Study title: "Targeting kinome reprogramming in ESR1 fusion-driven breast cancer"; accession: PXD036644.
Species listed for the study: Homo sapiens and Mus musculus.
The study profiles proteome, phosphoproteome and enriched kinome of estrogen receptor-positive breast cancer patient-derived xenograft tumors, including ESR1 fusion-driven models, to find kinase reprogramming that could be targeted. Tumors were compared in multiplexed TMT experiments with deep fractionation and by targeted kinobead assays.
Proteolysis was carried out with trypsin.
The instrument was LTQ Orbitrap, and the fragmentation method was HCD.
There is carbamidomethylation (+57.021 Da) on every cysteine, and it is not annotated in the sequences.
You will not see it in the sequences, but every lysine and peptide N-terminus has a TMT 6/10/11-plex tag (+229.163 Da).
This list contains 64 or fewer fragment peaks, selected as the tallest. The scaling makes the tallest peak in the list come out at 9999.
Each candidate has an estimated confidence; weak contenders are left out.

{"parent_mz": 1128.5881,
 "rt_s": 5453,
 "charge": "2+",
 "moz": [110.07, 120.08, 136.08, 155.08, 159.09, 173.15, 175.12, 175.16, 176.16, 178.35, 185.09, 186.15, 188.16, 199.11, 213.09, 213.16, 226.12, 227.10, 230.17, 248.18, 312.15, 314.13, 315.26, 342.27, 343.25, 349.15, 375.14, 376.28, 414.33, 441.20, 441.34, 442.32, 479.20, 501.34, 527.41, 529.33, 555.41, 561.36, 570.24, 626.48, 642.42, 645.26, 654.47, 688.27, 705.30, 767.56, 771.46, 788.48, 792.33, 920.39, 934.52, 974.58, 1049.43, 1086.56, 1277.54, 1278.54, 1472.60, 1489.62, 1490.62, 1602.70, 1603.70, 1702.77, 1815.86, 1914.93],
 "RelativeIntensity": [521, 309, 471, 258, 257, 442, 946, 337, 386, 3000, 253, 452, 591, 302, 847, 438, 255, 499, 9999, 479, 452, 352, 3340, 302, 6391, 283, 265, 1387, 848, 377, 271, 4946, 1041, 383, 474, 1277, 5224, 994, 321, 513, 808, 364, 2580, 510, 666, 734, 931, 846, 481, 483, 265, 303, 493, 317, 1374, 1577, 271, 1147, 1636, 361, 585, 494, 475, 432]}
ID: LVLVLPDVEEQSPESCGR
Chance of being right: 0.99
Lower-ranked matches: -
Modifications: only the fixed ones; Chemical formula: C94[13C]4H163N24[15N]O33S; Calculated mass: 2255.1670 Da; Mass error: -2.4 ppm; Share of listed intensity explained: 74%; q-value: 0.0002; Species: Homo sapiens
Identified fragments: 230.17 is intact tag, 343.25 is b1, 555.41 is b3, 442.32 is b2, 315.26 is a1, 654.47 is b4, 1490.62 is y13 isotope, 1278.54 is y11 isotope, 1277.54 is y11, 1489.62 is y13, 479.20 is y4, 175.12 is y1, 414.33 is a2, 213.09 is int. PD, 767.56 is b5, 705.30 is y6, 1603.70 is y14 isotope, 626.48 is a4, 688.27 is y6-NH3, 227.10 is int. PE, 1049.43 is y9, 920.39 is y8, 792.33 is y7, 527.41 is a3, 312.15 is int. PDV, 213.16 is int. VL, 441.20 is int. PDVE, 1602.70 is y14, 314.13 is int. SPE, 570.24 is int. PDVEE, 199.11 is int. PE-CO, 1472.60 is y13-NH3, 375.14 is y3-NH3, 185.09 is int. SP